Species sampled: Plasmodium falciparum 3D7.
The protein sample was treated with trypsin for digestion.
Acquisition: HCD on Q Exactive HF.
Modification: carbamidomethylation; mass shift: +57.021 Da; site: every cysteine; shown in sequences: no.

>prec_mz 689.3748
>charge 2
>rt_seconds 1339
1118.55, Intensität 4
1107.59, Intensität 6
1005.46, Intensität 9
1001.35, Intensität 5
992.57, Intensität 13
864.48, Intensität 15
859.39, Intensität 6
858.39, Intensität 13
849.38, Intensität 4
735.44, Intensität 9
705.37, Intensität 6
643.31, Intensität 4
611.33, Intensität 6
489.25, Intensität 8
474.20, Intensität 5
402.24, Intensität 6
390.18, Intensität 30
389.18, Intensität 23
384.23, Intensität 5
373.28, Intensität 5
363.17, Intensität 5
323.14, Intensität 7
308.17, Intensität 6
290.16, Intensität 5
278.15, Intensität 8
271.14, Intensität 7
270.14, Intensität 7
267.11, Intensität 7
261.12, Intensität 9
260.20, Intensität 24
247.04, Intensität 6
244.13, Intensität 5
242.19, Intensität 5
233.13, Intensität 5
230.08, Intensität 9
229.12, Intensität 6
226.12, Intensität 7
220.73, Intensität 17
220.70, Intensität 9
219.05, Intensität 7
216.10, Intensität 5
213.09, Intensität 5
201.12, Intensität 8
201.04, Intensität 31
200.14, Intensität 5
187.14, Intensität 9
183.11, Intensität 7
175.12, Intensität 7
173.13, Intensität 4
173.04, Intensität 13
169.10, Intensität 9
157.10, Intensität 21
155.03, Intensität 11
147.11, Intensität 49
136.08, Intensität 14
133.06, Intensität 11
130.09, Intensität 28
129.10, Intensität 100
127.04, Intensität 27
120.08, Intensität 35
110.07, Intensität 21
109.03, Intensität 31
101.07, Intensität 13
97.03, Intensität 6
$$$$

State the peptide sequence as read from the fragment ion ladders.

The precursor sits at m/z 689.3748 with charge 2+, so the neutral mass is 1376.735 Da.

The y ladder begins at 19.018 (water plus a proton) and is read from the C-terminus:
y1 147.11: +128.09 = K
y2 260.20: +113.09 = L/I
y3 373.28: +113.08 = L/I
y ion 735.44: +362.16 = a stretch of undetermined residues
y ion 864.48: +129.04 = E
y ion 992.57: +128.09 = K
y ion 1107.59: +115.02 = D
End of the y ladder to MH+: 270.15 = a gap (could be N + R, in either order)

b series, read from the N-terminus, starting from a proton (1.007):
b ion 157.10: +156.09 = a gap (could be R, or G + V, in either order)
b ion 271.14: +114.04 = N
b ion 643.31: +372.17 = possibly W + W
b ion 858.39: +215.08 = a gap (could be N + T, or Q + S, in either order)
b ion 1005.46: +147.07 = F
b ion 1118.55: +113.09 = L/I
Delta mass, final b ion to full peptide (MH+ minus water): 241.18 = a gap (could be K + L/I, in either order)

From these steps alone: {156.09}NDKE{215.08}FLLK. I and L are not distinguished.

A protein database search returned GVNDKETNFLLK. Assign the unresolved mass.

- GV: calculated 156.090, observed 156.09
- TN: calculated 215.091, observed 215.08
Its calculated mass is 1376.730 Da, and the precursor gives 1376.735.

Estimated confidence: secure, 99%
Peak annotations:
m/z 129.10: a2
m/z 147.11: y1
m/z 120.08: Imm-F
m/z 130.09: y1-NH3
m/z 260.20: y2
m/z 157.10: b2
m/z 864.48: y7
m/z 858.39: b8
m/z 992.57: y8
m/z 1005.46: b9
m/z 230.08: internal ND
m/z 735.44: y6
m/z 271.14: b3
m/z 1107.59: y9
m/z 611.33: y10(2+)
m/z 216.10: internal TN
m/z 373.28: y3
m/z 242.19: y2-H2O
m/z 363.17: internal TNF
m/z 244.13: internal DK
m/z 643.31: b6
m/z 1118.55: b10